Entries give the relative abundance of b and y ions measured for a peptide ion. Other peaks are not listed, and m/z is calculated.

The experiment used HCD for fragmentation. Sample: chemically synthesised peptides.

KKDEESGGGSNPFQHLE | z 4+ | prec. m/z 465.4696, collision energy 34
    385.695 100.0 = y6²⁺
    129.102 68.0 = b2²⁺
    545.244 56.0 = b11²⁺
    148.060 53.0 = y1
    398.203 50.0 = y3
    673.330 40.0 = y5
    526.262 38.0 = y4
    770.383 31.0 = y6
    261.145 23.0 = y2
    488.223 19.0 = b10²⁺
    444.707 18.0 = b9²⁺
    630.309 12.0 = b5
    888.406 12.0 = b9
    445.205 9.0 = b13³⁺
    717.341 9.0 = b6
    416.196 8.0 = b8²⁺
    501.267 7.0 = b4
    975.438 7.0 = b10
    774.363 6.0 = b7
    257.197 5.0 = b2
    372.224 5.0 = b3
    831.384 5.0 = b8
    387.685 4.0 = b7²⁺
    359.174 3.0 = b6²⁺
    315.658 2.0 = b5²⁺
    442.717 2.0 = y7²⁺
    571.273 2.0 = b16³⁺
    593.770 2.0 = b12²⁺
    1089.481 2.0 = b11

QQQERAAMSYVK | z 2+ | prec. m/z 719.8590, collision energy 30
    1193.537 100.0 = b10
    147.113 83.3 = y1
    1292.605 66.7 = b11
    246.181 62.5 = y2
    515.740 54.2 = b9²⁺
    1030.474 45.8 = b9
    943.441 29.2 = b8
    496.277 25.0 = y4
    409.245 20.8 = y3
    646.806 20.8 = b11²⁺
    472.224 16.7 = b8²⁺
    812.401 16.7 = b7
    1182.594 16.7 = y10
    257.124 12.5 = b2
    406.704 12.5 = b7²⁺
    597.272 12.5 = b10²⁺
    655.830 12.5 = y11²⁺
    627.317 8.3 = y5
    698.354 8.3 = y6
    769.391 8.3 = y7
    925.492 4.2 = y8
    1310.652 4.2 = y11

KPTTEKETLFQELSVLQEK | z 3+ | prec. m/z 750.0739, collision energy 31
    945.525 100.0 = y8
    703.398 94.4 = y6
    816.483 73.6 = y7
    147.113 50.0 = y1
    517.298 48.6 = y4
    226.155 45.8 = b2
    557.293 38.9 = b5
    1060.560 37.5 = y18²⁺
    616.366 33.3 = y5
    1220.652 33.3 = y10
    1073.584 30.5 = y9
    652.348 27.8 = b11²⁺
    404.214 26.4 = y3
    716.870 26.4 = b12²⁺
    1012.033 26.4 = y17²⁺
    276.155 23.6 = y2
    1028.562 22.2 = b9
    816.928 18.1 = b14²⁺
    915.478 18.1 = b8
    814.430 16.7 = b7
    1175.631 16.7 = b10
    1051.554 15.3 = b18²⁺
    514.785 13.9 = b9²⁺
    773.412 13.9 = b13²⁺
    866.462 12.5 = b15²⁺